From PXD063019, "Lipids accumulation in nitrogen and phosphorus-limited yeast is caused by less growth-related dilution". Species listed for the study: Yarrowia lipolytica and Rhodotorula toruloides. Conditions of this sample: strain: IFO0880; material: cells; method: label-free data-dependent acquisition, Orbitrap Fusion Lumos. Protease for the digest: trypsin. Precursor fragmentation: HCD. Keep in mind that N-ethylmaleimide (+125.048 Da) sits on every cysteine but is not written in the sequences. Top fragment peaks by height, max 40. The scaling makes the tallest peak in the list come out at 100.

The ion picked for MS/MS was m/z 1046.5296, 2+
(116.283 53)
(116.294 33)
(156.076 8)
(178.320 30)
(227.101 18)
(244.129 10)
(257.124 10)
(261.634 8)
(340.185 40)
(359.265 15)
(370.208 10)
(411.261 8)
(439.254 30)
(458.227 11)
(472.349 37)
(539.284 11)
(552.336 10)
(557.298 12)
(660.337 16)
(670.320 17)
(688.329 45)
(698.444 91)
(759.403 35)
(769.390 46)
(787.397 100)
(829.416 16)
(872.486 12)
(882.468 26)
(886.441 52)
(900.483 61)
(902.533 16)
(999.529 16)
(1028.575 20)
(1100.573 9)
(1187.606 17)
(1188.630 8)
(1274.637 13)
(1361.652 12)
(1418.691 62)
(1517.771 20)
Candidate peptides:
  VSSTSLVGSSSTIGPNTFITH (very high, 99%)
Calculated monoisotopic mass: 2091.0484 Da | Precursor mass error: -1.8 ppm | Explained intensity: 25% | Backbone bonds with an ion: 12 of 20 | Observed mass: 2091.045 Da | Peptide ends: one end was not made by the enzyme | Order taken from the database: V1-L6, P15-F18
Assignments: 1418.691 (y_14); 886.441 (y_8); 1517.771 (y_15); 1187.606 (y_11); 999.529 (y_9); 829.416 (y_7); 1274.637 (y_12); 1361.652 (y_13); 557.298 (b_6-H2O); 257.124 (y_2); 244.129 (internal VGS); 370.208 (y_3); 1100.573 (y_10); 156.076 (y_1)